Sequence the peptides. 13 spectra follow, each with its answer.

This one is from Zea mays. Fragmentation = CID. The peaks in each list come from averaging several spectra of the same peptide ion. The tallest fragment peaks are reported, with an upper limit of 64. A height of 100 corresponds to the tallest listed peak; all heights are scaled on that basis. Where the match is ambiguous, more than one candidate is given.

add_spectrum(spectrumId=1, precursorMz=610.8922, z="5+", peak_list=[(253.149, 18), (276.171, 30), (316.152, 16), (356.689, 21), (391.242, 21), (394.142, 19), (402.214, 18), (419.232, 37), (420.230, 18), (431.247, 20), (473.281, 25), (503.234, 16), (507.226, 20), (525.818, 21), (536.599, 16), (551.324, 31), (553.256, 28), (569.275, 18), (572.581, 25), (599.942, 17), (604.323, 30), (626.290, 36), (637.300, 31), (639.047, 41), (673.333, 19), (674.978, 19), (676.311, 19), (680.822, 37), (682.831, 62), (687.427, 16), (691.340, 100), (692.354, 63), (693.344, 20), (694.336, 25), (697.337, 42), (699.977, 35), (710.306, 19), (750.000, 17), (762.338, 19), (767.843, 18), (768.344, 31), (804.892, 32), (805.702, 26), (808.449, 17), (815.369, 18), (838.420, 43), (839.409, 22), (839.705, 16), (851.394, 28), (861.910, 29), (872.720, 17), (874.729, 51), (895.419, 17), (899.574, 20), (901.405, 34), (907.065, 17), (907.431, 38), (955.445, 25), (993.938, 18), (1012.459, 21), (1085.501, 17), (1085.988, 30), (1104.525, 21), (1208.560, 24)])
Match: ISMPAHLMFDGQDDKLFEHFSMVAQR
Match probability: 0.99
Annotation:
* 473.281 = y4
* 604.323 = y5
* 691.340 = y6
* 838.420 = y7
* 1104.525 = y9
* 626.290 = y10^2
* 682.831 = y11^2
* 536.599 = y13^3
* 861.910 = y14^2
* 674.978 = y17^3
* 1085.501 = y18^2
* 874.729 = y22^3
* 907.065 = y23^3
* 637.300 = b6
* 673.333 = y6-18
* 394.142 = internal MFD
* 419.232 = internal PAHL
* 507.226 = internal LMFD
* 697.337 = internal PAHLMF
* 420.230 = internal PAHL+i
* 692.354 = y6+i
* 839.409 = y7+i
* 1085.988 = y18^2+i

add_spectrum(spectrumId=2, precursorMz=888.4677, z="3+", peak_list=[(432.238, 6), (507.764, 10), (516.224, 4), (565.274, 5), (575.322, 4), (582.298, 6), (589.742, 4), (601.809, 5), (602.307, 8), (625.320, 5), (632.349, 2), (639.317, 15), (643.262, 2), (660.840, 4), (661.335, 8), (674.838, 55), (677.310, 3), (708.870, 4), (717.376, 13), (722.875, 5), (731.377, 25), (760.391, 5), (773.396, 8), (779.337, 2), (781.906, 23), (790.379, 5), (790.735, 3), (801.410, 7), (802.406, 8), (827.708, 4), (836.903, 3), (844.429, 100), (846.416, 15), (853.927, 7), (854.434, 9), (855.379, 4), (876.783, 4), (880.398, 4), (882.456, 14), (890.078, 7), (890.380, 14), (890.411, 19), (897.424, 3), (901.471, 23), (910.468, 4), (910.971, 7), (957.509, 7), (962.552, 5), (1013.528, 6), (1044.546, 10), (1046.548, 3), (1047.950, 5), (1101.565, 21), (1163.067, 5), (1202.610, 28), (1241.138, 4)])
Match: LAAVQHLDLSDNALTGSLPDSLGDLK
Match probability: 0.90
Annotation:
* 432.238 = y4
* 632.349 = y6
* 844.429 = y8
* 957.509 = y9
* 1044.546 = y10
* 1101.565 = y11
* 1202.610 = y12
* 601.809 = y12^2
* 582.298 = b11^2
* 639.317 = b12^2
* 674.838 = b13^2
* 731.377 = b14^2
* 781.906 = b15^2
* 853.927 = b17^2
* 910.468 = b18^2
* 773.396 = b15-17^2
* 801.410 = b16-18^2
* 901.471 = b18-18^2
* 882.456 = precursor-18^3
* 602.307 = y12^2+i
* 854.434 = b17^2+i
* 910.971 = b18^2+i

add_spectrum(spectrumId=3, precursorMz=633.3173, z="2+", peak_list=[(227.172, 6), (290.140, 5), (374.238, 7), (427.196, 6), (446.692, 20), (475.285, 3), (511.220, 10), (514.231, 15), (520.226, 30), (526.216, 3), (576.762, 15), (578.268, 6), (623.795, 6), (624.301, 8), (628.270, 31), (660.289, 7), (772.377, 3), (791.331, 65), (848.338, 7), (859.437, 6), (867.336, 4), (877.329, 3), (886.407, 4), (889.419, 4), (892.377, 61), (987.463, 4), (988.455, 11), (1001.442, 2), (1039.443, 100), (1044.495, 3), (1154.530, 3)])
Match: IIFTYNSHDR
Match probability: 0.99
Annotation:
* 290.140 = y2
* 427.196 = y3
* 514.231 = y4
* 628.270 = y5
* 791.331 = y6
* 892.377 = y7
* 446.692 = y7^2
* 1039.443 = y8
* 520.226 = y8^2
* 576.762 = y9^2
* 227.172 = b2
* 374.238 = b3
* 475.285 = b4
* 511.220 = y8-18^2
* 624.301 = precursor-18^2
* 526.216 = internal FTYN

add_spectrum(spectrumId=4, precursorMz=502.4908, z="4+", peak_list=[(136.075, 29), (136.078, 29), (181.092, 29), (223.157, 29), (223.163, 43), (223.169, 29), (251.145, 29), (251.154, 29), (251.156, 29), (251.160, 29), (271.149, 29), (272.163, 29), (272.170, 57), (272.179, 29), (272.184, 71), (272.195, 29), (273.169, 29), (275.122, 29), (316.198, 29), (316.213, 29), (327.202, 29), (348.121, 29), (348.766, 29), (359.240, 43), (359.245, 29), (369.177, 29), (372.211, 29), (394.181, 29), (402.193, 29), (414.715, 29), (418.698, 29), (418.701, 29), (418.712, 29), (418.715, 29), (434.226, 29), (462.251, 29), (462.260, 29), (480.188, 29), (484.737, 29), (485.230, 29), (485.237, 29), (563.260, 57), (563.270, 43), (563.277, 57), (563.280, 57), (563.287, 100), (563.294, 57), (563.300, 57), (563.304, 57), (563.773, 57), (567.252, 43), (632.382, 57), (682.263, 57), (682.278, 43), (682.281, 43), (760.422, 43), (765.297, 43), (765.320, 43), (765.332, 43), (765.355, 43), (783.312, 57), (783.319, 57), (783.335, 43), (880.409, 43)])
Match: HLGGSDDTVDSYESGKLAR
Match probability: 0.99
Annotation:
* 359.240 = y3
* 316.198 = y6^2
* 462.251 = y8^2
* 563.280 = y10^2
* 567.252 = b6
* 682.278 = b7
* 783.319 = b8
* 275.122 = b6-18^2
* 765.320 = b8-18
* 223.157 = a2
* 402.193 = internal ESGK
* 136.075 = Y immonium

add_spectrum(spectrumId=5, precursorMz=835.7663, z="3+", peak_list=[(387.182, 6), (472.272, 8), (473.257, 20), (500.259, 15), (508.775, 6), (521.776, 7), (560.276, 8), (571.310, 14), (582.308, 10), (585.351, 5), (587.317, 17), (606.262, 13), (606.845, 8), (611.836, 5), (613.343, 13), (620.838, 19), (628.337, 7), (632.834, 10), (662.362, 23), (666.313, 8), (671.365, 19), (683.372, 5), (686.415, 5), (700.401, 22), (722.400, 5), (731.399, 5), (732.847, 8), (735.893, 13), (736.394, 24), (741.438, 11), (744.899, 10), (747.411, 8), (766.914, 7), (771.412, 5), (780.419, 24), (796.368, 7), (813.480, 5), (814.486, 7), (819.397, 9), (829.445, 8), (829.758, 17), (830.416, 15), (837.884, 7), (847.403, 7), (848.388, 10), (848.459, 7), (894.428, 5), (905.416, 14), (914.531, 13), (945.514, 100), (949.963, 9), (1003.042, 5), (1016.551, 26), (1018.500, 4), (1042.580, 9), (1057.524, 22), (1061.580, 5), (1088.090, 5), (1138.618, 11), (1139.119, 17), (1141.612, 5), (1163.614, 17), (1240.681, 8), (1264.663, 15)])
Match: HAGGPWELGLTETNQTLIQNGLR
Match probability: 0.90
Annotation:
* 587.317 = y5
* 700.401 = y6
* 813.480 = y7
* 914.531 = y8
* 1042.580 = y9
* 829.445 = y15^2
* 606.262 = b6
* 848.388 = b8
* 905.416 = b9
* 1018.500 = b10
* 560.276 = b11^2
* 796.368 = b15^2
* 683.372 = y6-17
* 1138.618 = y10-18
* 620.838 = y11-17^2
* 666.313 = b13-18^2
* 837.884 = b16-18^2
* 894.428 = b17-18^2
* 829.758 = precursor-18^3

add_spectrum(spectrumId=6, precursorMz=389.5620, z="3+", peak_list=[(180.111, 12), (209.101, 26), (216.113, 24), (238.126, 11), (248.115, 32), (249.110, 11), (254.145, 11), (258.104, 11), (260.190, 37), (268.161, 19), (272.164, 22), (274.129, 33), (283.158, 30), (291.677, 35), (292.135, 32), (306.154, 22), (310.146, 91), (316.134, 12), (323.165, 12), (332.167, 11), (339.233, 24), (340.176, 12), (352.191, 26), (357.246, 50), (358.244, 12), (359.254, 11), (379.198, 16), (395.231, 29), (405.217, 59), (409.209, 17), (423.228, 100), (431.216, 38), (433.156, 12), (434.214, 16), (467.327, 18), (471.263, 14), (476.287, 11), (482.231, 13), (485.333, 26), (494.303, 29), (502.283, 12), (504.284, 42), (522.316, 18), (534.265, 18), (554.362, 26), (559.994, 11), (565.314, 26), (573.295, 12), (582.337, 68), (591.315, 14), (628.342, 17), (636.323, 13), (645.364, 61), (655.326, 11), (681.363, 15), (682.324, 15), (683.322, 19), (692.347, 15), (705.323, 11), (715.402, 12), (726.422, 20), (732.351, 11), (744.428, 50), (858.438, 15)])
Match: HATIVC[Carbamidomethyl]KPLK
Match probability: 0.99
Annotation:
* 260.190 = y2
* 357.246 = y3
* 485.333 = y4
* 645.364 = y5
* 744.428 = y6
* 209.101 = b2
* 310.146 = b3
* 423.228 = b4
* 682.324 = b6
* 339.233 = y3-18
* 467.327 = y4-18
* 628.342 = y5-17
* 471.263 = y8-17^2
* 292.135 = b3-18
* 405.217 = b4-18
* 504.284 = b5-18
* 395.231 = a4
* 358.244 = y3+i

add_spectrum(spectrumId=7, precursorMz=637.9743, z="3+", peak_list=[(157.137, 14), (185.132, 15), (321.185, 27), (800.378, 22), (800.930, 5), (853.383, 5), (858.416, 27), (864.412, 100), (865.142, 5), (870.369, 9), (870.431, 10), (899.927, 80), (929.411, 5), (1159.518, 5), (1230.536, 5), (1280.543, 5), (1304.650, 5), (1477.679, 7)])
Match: IAGAYRPPTDADDTFSSK
Match probability: 0.90
Annotation:
* 321.185 = y3
* 870.369 = y8
* 1280.543 = y12
* 800.378 = y14^2
* 864.412 = y16^2
* 899.927 = y17^2
* 185.132 = b2
* 853.383 = y8-17
* 157.137 = a2

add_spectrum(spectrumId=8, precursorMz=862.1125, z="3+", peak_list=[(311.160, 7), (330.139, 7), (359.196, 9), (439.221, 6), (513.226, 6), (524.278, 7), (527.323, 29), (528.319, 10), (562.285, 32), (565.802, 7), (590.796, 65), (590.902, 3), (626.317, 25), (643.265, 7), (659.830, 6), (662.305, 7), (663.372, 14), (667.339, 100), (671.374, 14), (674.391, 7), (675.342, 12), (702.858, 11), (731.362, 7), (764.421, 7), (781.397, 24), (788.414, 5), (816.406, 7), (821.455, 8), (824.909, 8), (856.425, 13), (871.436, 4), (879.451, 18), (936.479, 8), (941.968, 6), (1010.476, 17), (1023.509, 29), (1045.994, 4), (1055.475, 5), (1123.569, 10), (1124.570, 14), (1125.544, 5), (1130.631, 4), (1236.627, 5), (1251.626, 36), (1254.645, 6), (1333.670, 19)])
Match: HLVAEITDMLGAPNVSDFFPALAR
Match probability: 0.99
Annotation:
* 527.323 = y5
* 674.391 = y6
* 821.455 = y7
* 936.479 = y8
* 1023.509 = y9
* 1236.627 = y11
* 1333.670 = y12
* 667.339 = y12^2
* 702.858 = y13^2
* 731.362 = y14^2
* 663.372 = b6
* 764.421 = b7
* 879.451 = b8
* 1010.476 = b9
* 1123.569 = b10
* 562.285 = b10^2
* 590.796 = b11^2
* 1251.626 = b12
* 626.317 = b12^2
* 781.397 = b15^2
* 824.909 = b16^2
* 816.406 = b16-17^2
* 856.425 = precursor-17^3
* 513.226 = internal PNVSD
* 528.319 = y5+i
* 1124.570 = b10+i

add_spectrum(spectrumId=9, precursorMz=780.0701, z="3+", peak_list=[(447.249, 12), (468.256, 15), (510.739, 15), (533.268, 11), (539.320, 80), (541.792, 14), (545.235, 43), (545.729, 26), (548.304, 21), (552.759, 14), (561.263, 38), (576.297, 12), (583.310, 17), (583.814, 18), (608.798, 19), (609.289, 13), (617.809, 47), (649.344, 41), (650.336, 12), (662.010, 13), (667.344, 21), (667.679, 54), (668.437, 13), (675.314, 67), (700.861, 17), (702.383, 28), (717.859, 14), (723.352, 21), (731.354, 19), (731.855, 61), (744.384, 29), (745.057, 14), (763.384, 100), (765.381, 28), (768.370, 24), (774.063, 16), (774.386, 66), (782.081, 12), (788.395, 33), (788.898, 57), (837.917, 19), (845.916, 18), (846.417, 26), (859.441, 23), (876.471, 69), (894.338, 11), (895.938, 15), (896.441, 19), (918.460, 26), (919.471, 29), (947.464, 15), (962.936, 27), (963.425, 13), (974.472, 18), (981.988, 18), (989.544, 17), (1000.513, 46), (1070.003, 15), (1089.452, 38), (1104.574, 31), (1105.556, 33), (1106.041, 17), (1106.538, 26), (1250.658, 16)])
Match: KYGAKPDMETLDLLNTTATQK
Match probability: 0.99
Annotation:
* 447.249 = y4
* 649.344 = y6
* 763.384 = y7
* 876.471 = y8
* 989.544 = y9
* 1104.574 = y10
* 1105.556 = y20^2
* 548.304 = b5
* 510.739 = b9^2
* 561.263 = b10^2
* 617.809 = b11^2
* 675.314 = b12^2
* 731.855 = b13^2
* 788.395 = b14^2
* 895.938 = b16^2
* 981.988 = b18^2
* 859.441 = y8-17
* 608.798 = b11-18^2
* 609.289 = b11-17^2
* 723.352 = b13-17^2
* 774.063 = precursor-18^3
* 774.386 = precursor-17^3
* 788.898 = b14^2+i
* 896.441 = b16^2+i
* 1106.041 = y20^2+i
* 1106.538 = y20^2+2i

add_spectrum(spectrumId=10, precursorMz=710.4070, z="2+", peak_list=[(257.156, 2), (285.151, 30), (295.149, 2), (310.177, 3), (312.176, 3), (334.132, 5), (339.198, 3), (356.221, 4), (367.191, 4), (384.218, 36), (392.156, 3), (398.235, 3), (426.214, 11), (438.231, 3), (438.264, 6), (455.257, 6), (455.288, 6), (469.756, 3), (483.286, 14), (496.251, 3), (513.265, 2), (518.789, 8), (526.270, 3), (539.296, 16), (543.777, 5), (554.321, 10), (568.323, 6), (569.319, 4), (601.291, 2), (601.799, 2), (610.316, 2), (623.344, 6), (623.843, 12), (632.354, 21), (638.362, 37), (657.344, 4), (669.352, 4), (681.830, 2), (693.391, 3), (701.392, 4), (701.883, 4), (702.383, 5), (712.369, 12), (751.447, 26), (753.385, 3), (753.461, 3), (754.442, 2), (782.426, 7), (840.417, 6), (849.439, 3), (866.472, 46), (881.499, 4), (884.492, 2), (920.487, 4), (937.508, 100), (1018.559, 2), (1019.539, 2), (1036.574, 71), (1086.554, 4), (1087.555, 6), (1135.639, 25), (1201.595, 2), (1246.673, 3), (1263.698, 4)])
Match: GVQVVADIVINHR
Match probability: 0.99
Annotation:
* 312.176 = y2
* 426.214 = y3
* 539.296 = y4
* 638.362 = y5
* 751.447 = y6
* 866.472 = y7
* 937.508 = y8
* 1036.574 = y9
* 518.789 = y9^2
* 1135.639 = y10
* 568.323 = y10^2
* 1263.698 = y11
* 632.354 = y11^2
* 285.151 = b3
* 384.218 = b4
* 483.286 = b5
* 554.321 = b6
* 669.352 = b7
* 782.426 = b8
* 881.499 = b9
* 623.344 = b12^2
* 295.149 = y2-17
* 849.439 = y7-17
* 920.487 = y8-17
* 1018.559 = y9-18
* 1019.539 = y9-17
* 1246.673 = y11-17
* 623.843 = y11-17^2
* 367.191 = b4-17
* 257.156 = a3
* 356.221 = a4
* 455.288 = a5
* 754.442 = a8
* 701.392 = precursor-18^2
* 701.883 = precursor-17^2
* 398.235 = internal QVVA
* 702.383 = precursor-17^2+i

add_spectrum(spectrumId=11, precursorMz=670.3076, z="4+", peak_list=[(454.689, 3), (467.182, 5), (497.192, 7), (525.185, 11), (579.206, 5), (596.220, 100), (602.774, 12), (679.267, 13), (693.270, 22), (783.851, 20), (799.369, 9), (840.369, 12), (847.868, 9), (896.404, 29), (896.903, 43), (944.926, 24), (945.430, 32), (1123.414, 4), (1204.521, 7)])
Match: HEEEAPPPPQPQHPLSPMGEAC[Carbamidomethyl]SR
Match probability: 0.90
Annotation:
* 679.267 = y6
* 1204.521 = y11
* 602.774 = y11^2
* 783.851 = y14^2
* 847.868 = y15^2
* 896.404 = y16^2
* 944.926 = y17^2
* 525.185 = b4
* 596.220 = b5
* 693.270 = b6
* 497.192 = a4
* 896.903 = y16^2+i
* 945.430 = y17^2+i

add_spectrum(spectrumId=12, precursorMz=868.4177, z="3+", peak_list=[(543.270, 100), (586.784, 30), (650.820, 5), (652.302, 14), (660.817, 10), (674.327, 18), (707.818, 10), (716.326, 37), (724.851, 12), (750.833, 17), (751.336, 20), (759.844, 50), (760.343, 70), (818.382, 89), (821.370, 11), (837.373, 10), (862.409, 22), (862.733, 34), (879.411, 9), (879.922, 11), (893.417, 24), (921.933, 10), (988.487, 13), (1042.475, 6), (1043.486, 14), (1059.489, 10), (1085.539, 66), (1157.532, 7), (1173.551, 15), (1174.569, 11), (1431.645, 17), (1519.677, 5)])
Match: GVTGEGGFHSLNFQSPGIGSWGQQR
Match probability: 0.90
Annotation:
* 674.327 = y5
* 818.382 = y7
* 988.487 = y9
* 1085.539 = y10
* 543.270 = y10^2
* 586.784 = y11^2
* 650.820 = y12^2
* 1173.551 = y22^2
* 1042.475 = b11
* 652.302 = b13^2
* 1431.645 = b14
* 716.326 = b14^2
* 759.844 = b15^2
* 893.417 = b18^2
* 921.933 = b19^2
* 1043.486 = y19-17^2
* 707.818 = b14-17^2
* 750.833 = b15-18^2
* 751.336 = b15-17^2
* 862.409 = precursor-18^3
* 862.733 = precursor-17^3
* 760.343 = b15^2+i

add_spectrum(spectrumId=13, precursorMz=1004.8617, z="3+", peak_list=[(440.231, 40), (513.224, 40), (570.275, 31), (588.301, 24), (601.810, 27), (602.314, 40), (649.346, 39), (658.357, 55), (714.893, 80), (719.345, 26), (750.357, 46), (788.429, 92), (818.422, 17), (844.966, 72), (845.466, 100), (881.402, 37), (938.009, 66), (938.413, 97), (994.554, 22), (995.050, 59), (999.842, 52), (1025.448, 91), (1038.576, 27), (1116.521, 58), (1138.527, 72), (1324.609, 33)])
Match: KVFSAHFGQLSIIFLWLSGMYFHGAR
Match probability: 0.90
Annotation:
* 440.231 = y4
* 750.357 = y6
* 881.402 = y7
* 938.413 = y8
* 1025.448 = y9
* 513.224 = y9^2
* 1138.527 = y10
* 1324.609 = y11
* 719.345 = y12^2
* 601.810 = b11^2
* 658.357 = b12^2
* 714.893 = b13^2
* 788.429 = b14^2
* 844.966 = b15^2
* 938.009 = b16^2
* 994.554 = b17^2
* 570.275 = y5-17
* 649.346 = b12-18^2
* 845.466 = b15^2+i